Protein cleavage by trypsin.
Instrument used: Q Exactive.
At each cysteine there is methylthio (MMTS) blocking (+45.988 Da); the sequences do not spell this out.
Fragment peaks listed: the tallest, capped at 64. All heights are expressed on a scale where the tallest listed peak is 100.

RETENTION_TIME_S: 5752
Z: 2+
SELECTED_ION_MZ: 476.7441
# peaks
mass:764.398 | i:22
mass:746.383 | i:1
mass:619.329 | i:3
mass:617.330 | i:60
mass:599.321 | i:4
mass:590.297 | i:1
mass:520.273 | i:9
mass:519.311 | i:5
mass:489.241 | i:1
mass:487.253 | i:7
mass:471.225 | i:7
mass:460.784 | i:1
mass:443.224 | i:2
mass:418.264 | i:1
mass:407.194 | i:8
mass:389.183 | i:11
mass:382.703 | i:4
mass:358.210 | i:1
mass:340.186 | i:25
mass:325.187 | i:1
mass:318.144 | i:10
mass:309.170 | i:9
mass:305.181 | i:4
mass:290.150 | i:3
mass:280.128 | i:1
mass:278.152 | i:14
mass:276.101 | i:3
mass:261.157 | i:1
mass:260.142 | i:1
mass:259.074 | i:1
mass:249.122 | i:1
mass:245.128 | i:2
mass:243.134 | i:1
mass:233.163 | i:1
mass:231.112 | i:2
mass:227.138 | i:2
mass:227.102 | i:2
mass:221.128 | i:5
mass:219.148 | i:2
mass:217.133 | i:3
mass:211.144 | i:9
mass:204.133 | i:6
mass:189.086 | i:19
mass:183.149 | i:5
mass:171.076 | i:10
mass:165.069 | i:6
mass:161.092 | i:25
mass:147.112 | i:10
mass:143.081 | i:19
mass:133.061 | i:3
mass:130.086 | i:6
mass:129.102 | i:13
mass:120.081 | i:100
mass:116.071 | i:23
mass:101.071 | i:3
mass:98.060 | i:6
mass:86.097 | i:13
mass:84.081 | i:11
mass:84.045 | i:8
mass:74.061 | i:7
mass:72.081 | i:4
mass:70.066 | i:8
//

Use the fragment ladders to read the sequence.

The 2+ precursor at m/z 476.7441 corresponds to a neutral mass of 951.474 Da.

Series: y; read from: C-terminus; start: water plus a proton (19.018):
y1 147.112: +128.094 = K
y2 278.152: +131.040 = M
y3 407.194: +129.042 = E
y4 520.273: +113.079 = L/I
y5 617.330: +97.057 = P
y6 764.398: +147.068 = F
Intact peptide (MH+) less the final y ion: 188.08 = maybe S + T; order not shown

These singly charged ions give only part of the sequence: (188.08 Da)FPLEMK. Any L could be I.

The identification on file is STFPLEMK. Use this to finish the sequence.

The gap of 188.08 is ST, calculated 188.080.
Whole peptide: calculated 951.474 Da, measured 951.474.

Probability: 0.99
Fragment matches:
* 70.066 = Imm-P
* 74.061 = Imm-T
* 84.045 = Imm-E-H2O
* 84.081 = Imm-K-NH3
* 86.097 = Imm-L/I
* 120.081 = Imm-F
* 129.102 = y1-H2O
* 130.086 = y1-NH3
* 147.112 = y1
* 161.092 = a2
* 171.076 = b2-H2O
* 183.149 = PL-CO internal
* 189.086 = b2
* 211.144 = PL internal
* 217.133 = FP-CO internal
* 221.128 = TF-CO internal
* 231.112 = TF-H2O internal
* 243.134 = LE internal
* 245.128 = FP internal
* 249.122 = TF internal
* 260.142 = y2-H2O
* 278.152 = y2
* 309.170 = y5++
* 318.144 = b3-H2O
* 340.186 = PLE internal
* 358.210 = FPL internal
* 382.703 = y6++
* 389.183 = y3-H2O
* 407.194 = y3
* 471.225 = PLEM internal
* 487.253 = FPLE internal
* 520.273 = y4
* 599.321 = y5-H2O
* 617.330 = y5
* 746.383 = y6-H2O
* 764.398 = y6